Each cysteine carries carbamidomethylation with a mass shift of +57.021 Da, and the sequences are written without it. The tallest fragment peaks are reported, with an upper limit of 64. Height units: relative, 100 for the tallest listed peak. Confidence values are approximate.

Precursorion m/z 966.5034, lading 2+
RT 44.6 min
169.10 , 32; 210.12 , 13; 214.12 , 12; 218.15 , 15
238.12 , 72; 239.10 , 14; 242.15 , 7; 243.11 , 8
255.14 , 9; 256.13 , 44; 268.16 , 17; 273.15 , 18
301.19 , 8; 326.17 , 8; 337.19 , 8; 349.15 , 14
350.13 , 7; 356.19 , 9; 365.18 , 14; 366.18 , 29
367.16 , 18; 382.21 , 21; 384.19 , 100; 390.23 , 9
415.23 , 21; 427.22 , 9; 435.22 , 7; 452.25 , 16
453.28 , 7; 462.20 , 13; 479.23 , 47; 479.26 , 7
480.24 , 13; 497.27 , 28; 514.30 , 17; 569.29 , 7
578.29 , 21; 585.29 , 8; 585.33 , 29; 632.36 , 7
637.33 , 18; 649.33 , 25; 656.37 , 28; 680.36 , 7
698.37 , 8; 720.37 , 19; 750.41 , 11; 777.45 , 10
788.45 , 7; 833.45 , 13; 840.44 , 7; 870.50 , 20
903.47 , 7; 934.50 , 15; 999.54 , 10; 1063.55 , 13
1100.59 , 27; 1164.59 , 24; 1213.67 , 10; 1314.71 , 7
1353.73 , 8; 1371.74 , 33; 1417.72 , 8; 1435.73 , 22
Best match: [Acetyl]-VNQIGTLTETIAAVNM[Oxidation]AK, tentative, 50%
Precursor neutral mass: 1930.992 Da
Ion assignments:
  218.15 y2+
  365.18 y3+
  479.23 y4+
  578.29 y5+
  649.33 y6+
  720.37 y7+
  833.45 y8+
  934.50 y9+
  1063.55 y10+
  1164.59 y11+
  1435.73 y14+
  256.13 b2+
  384.19 b3+
  497.27 b4+
  301.19 y3-CH4SO+
  415.23 y4-CH4SO+
  462.20 y4-NH3+
  514.30 y5-CH4SO+
  585.33 y6-CH4SO+
  656.37 y7-CH4SO+
  870.50 y9-CH4SO+
  999.54 y10-CH4SO+
  1100.59 y11-CH4SO+
  1213.67 y12-CH4SO+
  1371.74 y14-CH4SO+
  1417.72 y14-H2O+
  238.12 b2-H2O+
  239.10 b2-NH3+
  366.18 b3-H2O+
  367.16 b3-NH3+
  479.26 b4-H2O+
  480.24 b4-NH3+
  637.33 b6-H2O+
  750.41 b7-H2O+
  356.19 a3+
  214.12 internal VN
  242.15 internal QI
  243.11 internal NQ

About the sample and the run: The sample was obtained from Flavobacterium johnsoniae UW101. Experimental condition: strain: UW101; material: soluble fraction; extract: SDS-PAGE gel bands, trypsin digest. Digestion enzyme: trypsin. These spectra were measured on Orbitrap Fusion Lumos.